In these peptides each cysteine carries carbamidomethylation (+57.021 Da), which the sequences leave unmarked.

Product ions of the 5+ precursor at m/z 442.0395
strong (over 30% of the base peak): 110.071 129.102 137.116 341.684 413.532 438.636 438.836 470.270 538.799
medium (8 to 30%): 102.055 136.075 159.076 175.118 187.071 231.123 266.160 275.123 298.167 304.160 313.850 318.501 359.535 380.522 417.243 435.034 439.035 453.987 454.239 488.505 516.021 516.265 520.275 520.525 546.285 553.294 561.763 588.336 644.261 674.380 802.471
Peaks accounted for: y1 at 175.12 | y2 at 304.16 | y3 at 417.24 | y4 at 546.29 | y5 at 674.38 | y6 at 802.47 | y7^2 at 470.27 | y7^3 at 313.85 | y8^2 at 538.80 | y8^3 at 359.54 | y9^2 at 588.34 | b2^2 at 129.10 | b4^2 at 266.16 | b8^2 at 516.27 | precursor-17^5 at 438.64 | internal HH at 275.12 | Imm-E at 102.06 | Imm-H at 110.07 | precursor-17^5 isotope at 438.84 | precursor-17^5 2nd isotope at 439.04
Candidate peptides:
- KKHHEEEIVHHKKEIER (confidence 99%)
Modifications: none
Molecular formula: C96H156N32O28
Monoisotopic mass: 2205.1767 Da
Error: -7.0 ppm
Source protein: ATPase inhibitor, mitochondrial (ATP5IF1, Q9UII2)
Location: 71-87
Order not shown by the fragments: E5-I8

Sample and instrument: Sample source (organism): Homo sapiens. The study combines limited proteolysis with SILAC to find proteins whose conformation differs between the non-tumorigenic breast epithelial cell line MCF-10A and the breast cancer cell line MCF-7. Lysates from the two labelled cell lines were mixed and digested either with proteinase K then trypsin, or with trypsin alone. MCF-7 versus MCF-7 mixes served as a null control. Method used for fragmentation: HCD.